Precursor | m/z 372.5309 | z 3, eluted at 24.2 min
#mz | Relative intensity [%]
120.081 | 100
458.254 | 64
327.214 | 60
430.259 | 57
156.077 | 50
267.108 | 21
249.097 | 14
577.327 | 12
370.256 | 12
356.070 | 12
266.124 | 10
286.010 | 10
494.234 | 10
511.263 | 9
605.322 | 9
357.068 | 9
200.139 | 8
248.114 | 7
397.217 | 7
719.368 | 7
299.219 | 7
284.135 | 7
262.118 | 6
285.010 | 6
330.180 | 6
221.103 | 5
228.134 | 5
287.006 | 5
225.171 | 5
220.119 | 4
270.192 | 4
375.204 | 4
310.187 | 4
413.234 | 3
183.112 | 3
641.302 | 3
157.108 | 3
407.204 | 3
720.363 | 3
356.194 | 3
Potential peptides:
#1 RLGMFNIQH (prob. 99%)
Modifications: none; Elemental formula: C49H78N16O12S; Calculated mass: 1114.5706 Da; Error: +0.3 ppm; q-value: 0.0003; Observed mass: 1114.571 Da; Stretches of unproven order: R1-L2
Fragment ions: 120.081 is immonium F; 458.254 is b4; 327.214 is b3; 430.259 is a4; 156.077 is y1; 267.108 is y2-NH3; 577.327 is a5; 266.124 is y2-H2O; 494.234 is y4-NH3; 511.263 is y4; 605.322 is b5; 200.139 is int(NI-CO); 397.217 is y3; 719.368 is b6; 299.219 is a3; 284.135 is y2; 262.118 is int(FN); 228.134 is int(NI); 270.192 is b2; 375.204 is int(FNI); 310.187 is b3-NH3; 641.302 is y5-NH3; 356.194 is int(NIQ)

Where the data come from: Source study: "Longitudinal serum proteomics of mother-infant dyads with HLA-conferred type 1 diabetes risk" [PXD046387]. The sample derives from Homo sapiens. The proteins had been digested by trypsin. Instrument: Q Exactive HF, HCD.